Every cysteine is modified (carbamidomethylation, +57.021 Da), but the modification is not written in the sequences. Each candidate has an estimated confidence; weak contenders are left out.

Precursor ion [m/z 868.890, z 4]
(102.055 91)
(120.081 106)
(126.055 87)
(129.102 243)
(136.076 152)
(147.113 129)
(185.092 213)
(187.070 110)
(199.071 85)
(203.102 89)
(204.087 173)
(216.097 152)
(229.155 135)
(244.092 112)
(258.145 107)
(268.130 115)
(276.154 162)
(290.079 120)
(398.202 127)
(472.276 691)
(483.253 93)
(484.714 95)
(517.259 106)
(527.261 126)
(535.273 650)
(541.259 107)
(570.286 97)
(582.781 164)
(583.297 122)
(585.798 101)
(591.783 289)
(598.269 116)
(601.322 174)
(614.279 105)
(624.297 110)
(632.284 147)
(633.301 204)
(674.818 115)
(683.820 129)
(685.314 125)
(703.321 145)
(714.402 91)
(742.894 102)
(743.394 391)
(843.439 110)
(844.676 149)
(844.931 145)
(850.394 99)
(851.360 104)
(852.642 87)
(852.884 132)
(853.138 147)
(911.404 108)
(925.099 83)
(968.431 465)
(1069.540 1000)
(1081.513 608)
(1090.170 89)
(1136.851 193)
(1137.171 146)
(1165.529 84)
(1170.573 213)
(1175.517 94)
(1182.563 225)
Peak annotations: 147.11 y1, 276.15 y2, 472.28 y4, 601.32 y5, 714.40 y6, 843.44 y7, 1069.54 y9, 535.27 y9^2, 1170.57 y10, 585.80 y10^2, 483.25 b5, 570.29 b6, 911.40 b9, 968.43 b10, 484.71 b10^2, 1081.51 b11, 541.26 b11^2, 1182.56 b12, 591.78 b12^2, 850.39 b17^2, 129.10 y1-H2O, 258.15 y2-H2O, 1165.53 b12-NH3, 582.78 b12-H2O^2, 633.30 b13-H2O^2, 683.82 b14-H2O^2, 185.09 SP internal, 187.07 EG internal, 203.10 TT internal, 244.09 GEG internal, 290.08 EC internal, 598.27 PEELE internal, 102.06 E immonium
Sequence: KGPAESPDEGITTTEGEGECEQTPEELEPVEK (strong)
Elemental formula: C143H226N36O62S
Calculated monoisotopic mass: 3471.5359 Da
Share of listed intensity explained: 64%
Bond coverage: 15 of 31
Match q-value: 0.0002
Protein: Microtubule-associated protein 1B (MAP1B, P46821)
Species: Homo sapiens
Order not fixed by the main ion series: K1-E5, P7-E9, T13-E17, G18-Q22, P24-E25, P29-V30

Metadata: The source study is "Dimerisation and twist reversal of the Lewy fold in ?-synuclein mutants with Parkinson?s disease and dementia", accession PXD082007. The biological material was derived from Homo sapiens. The sample: material: brain; extract: sarkosyl-insoluble fraction; method: label-free LC-MS/MS, Q Exactive Plus. Enzyme used for proteolysis: trypsin. Fragmentation technique: HCD.